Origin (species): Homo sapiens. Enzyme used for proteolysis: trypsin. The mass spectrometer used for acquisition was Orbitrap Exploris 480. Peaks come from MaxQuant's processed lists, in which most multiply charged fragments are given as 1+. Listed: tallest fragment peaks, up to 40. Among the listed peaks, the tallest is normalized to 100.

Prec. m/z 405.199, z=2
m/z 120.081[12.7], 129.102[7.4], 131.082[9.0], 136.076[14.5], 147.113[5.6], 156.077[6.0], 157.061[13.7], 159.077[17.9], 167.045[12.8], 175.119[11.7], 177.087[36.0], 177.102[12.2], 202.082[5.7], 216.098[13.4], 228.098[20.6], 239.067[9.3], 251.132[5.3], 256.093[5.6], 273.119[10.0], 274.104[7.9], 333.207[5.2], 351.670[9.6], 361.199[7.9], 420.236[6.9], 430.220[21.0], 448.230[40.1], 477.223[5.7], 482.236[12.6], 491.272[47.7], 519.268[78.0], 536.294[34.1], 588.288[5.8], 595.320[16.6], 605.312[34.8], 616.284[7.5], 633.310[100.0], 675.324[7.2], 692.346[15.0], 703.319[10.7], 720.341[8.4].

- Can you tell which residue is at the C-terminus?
  A, that is, alanine.

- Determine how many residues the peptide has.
  Number of residues: 8.

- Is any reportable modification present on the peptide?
  No reportable modification.

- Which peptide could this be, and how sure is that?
  - RGFSANSA - 99%

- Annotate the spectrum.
  120.081 -> immonium F, 159.077 -> y_2-H2O, 177.087 -> y_2, 202.082 -> internal NS, 251.132 -> b_5-H2O 2+, 273.119 -> y_3-H2O, 274.104 -> y_3-NH3, 333.207 -> a_3, 351.670 -> b_7-H2O 2+, 361.199 -> b_3, 420.236 -> a_4, 430.220 -> b_4-H2O, 448.230 -> b_4, 491.272 -> a_5, 519.268 -> b_5, 605.312 -> a_6, 616.284 -> b_6-NH3, 633.310 -> b_6, 692.346 -> a_7, 703.319 -> b_7-NH3, 720.341 -> b_7

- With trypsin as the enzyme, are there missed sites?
  Missed after R1; count 1.

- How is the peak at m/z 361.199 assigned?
  The peak at m/z 361.199 is assigned to b_3, which represents the first 3 residues (RGF), charge 1+.

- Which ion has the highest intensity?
  m/z 633.310 is labelled b_6, which refers to the first 6 residues (RGFSAN), charge 1+.

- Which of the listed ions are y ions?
  y2.